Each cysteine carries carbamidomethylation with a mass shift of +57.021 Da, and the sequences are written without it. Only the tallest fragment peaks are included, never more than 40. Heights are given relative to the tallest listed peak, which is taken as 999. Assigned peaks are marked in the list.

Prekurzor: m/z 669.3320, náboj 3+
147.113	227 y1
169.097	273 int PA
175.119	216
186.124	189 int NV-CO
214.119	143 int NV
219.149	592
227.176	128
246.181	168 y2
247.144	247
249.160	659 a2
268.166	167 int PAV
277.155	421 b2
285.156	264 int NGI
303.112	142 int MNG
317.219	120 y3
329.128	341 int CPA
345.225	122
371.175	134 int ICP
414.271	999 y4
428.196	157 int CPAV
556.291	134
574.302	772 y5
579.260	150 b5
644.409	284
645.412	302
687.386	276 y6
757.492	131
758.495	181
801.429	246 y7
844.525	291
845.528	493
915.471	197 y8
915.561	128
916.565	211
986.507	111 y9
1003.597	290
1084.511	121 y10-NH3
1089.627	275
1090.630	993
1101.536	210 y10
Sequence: IYMNGINVDANNICPAVK
How sure: 99%
Modified residues: only the fixed ones
Calculated monoisotopic mass: 2004.9761 Da
Mass error: -1.0 ppm
Bond coverage: 12 of 17
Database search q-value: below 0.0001
Observed mass: 2004.974 Da
Order taken from the database: I1-Y2, M3-G5, I6-V8

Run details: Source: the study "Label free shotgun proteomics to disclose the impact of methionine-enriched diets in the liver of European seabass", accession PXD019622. Taxon: Dicentrarchus labrax. The sample: material: liver; time: 85 days of feeding. Proteolysis: trypsin. The mass spectrometer was Q Exactive.